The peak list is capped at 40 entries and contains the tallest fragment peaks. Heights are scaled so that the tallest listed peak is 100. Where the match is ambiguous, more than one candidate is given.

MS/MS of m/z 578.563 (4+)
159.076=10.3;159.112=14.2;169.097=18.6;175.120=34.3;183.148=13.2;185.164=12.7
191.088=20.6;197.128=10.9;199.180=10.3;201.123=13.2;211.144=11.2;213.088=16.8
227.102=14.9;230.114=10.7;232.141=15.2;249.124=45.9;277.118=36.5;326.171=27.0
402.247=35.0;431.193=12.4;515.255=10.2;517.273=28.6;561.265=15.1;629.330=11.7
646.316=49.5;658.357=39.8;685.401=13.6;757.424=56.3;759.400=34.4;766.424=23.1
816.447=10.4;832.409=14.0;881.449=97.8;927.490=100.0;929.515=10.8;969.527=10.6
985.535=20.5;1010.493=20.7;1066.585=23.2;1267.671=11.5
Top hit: KPGFEVVIDATGAVPAIEDGLGR (fairly confident, 90%)
Modified residues: none
Elemental formula: C103H167N27O33
Theoretical neutral mass: 2310.2220 Da
Cleavages seen: 10 of 22
Protein match: 2-deoxy-scyllo-inosamine dehydrogenase (tdh, A0ABY3Z938)
Residues: 219-241
Species: Streptomyces rimosus
Measured neutral mass: 2310.223 Da
Residues the ladder does not order: K1-V6, I8-D9, A10-V14, P15-A16, G20-L21
Peak identities:
m/z 159.08: internal TG
m/z 169.10: internal PA
m/z 175.12: y1
m/z 197.13: internal VP
m/z 230.11: internal ATG
m/z 232.14: y2
m/z 249.12: internal FE-CO
m/z 277.12: internal FE
m/z 402.25: y4
m/z 431.19: internal PGFE
m/z 517.27: y5
m/z 629.33: internal PGFEVV
m/z 646.32: y6
m/z 658.36: b6
m/z 757.42: b7
m/z 759.40: y7
m/z 927.49: y9
m/z 985.54: b9
m/z 1267.67: b13-H2O

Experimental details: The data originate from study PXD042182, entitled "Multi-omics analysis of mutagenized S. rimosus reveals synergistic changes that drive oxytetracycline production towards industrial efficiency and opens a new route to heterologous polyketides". Sampled organism(s): Streptomyces rimosus subsp. rimosus. The sample: material: cells. Protease used: trypsin. Data acquired on Q Exactive HF. The peak lists were processed by MaxQuant, which moves fragments of known charge to their 1+ m/z.